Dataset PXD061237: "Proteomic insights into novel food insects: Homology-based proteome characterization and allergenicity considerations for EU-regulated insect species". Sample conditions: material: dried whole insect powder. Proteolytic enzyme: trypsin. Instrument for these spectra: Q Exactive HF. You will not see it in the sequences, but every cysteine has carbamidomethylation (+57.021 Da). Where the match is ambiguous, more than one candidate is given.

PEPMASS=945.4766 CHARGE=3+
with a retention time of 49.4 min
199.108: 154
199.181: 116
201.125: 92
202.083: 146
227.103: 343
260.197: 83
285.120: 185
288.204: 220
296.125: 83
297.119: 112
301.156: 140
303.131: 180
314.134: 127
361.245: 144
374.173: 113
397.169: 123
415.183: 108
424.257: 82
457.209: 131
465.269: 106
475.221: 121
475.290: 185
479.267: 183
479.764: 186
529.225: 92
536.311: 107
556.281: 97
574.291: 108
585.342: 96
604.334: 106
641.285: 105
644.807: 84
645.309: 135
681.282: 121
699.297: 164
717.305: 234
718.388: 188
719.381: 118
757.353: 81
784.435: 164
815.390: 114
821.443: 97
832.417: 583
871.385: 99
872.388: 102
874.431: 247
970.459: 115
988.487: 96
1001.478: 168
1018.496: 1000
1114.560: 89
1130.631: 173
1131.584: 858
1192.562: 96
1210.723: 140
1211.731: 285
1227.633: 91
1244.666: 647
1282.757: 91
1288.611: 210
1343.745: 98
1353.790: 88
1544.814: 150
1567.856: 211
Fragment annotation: [(260.197, "y2 +LK"), (361.245, "y3 +T"), (475.290, "y4 +N"), (604.334, "y5 +E"), (832.417, "y7 +NN"), (1018.496, "y8 +W"), (1131.584, "y9 +I"), (1244.666, "y10 +I"), (1343.745, "y11 +V"), (1544.814, "y13 +SN"), (303.131, "b3 +SSQ"), (529.225, "b5 +PE"), (717.305, "b7 +ST"), (815.390, "y7-17"), (1001.478, "y8-17"), (1114.560, "y9-17"), (1227.633, "y10-17"), (285.120, "b3-18"), (699.297, "b7-18"), (199.108, "TP internal"), (201.125, "TV internal"), (202.083, "SN internal"), (227.103, "PE internal"), (296.125, "PES-18 internal"), (314.134, "PES internal"), (374.173, "PEF internal"), (415.183, "PEST internal"), (475.221, "TPEF internal"), (574.291, "PEFTV internal")]
Candidate: SSQPESTPEFTVSNVIIWNNENTLK
Chance of being right: 0.99
Modified residues: none
Elemental formula: C124H192N32O44
Calculated monoisotopic mass: 2833.3770 Da
Mass error: +10.9 ppm
Explained intensity: 58%
Bond coverage: 13 of 24
Neutral mass: 2833.408 Da
Termini: one end was not made by the enzyme
Residues the ladder does not order: S1-Q3, P4-E5, S6-T7, P8-V12, S13-N14, L24-K25